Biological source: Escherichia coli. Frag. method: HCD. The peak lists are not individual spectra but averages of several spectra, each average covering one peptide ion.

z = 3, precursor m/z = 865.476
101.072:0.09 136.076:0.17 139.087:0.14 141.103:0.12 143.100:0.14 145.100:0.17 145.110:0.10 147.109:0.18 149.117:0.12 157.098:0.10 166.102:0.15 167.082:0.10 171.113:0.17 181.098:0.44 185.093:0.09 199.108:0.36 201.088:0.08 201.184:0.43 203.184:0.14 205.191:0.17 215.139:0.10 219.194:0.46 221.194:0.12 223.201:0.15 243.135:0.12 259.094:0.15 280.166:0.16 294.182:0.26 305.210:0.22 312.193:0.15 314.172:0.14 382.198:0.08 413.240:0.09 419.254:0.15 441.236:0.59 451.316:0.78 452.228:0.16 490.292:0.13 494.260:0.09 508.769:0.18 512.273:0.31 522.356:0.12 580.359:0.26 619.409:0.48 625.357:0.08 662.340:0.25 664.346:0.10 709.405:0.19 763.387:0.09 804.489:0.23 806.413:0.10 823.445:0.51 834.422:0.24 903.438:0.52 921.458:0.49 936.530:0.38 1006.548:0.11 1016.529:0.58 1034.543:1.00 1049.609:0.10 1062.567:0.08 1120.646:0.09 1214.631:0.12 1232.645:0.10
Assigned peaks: 1034.54 is b8, 451.32 is y1, 441.24 is int. PTIE, 1016.53 is b8-H2O, 903.44 is b7-H2O, 823.45 is y4, 921.46 is b7, 181.10 is int. PT-H2O, 936.53 is y5, 199.11 is int. PT, 512.27 is int. PTIEA, 580.36 is y2, 294.18 is int. IPT-H2O, 662.34 is b4, 834.42 is b6, 305.21 is tag ion, 709.41 is y3, 171.11 is int. PT-CO, 419.25 is b1, 259.09 is int. EE, 312.19 is int. IPT, 314.17 is int. IEA, 490.29 is b2, 243.14 is int. IE, 1214.63 is b10-H2O, 1006.55 is a8, 806.41 is y4-NH3, 1049.61 is y6, 1232.65 is b10, 215.14 is int. TI, 763.39 is b5, 1120.65 is y7, 625.36 is y8^2, 201.09 is int. EA
Ranking:
#1 (itraq8)-NAGDTASIPTIEAILNEEK(itraq8) 99%
Molecular formula: C98[13C]14H188N28[15N]2O39; Monoisotopic mass: 2593.4060 Da; Explained intensity: 66%; Bond coverage: 16 of 18; Source protein: Protein YciE (yciE, P21363); Species: Escherichia coli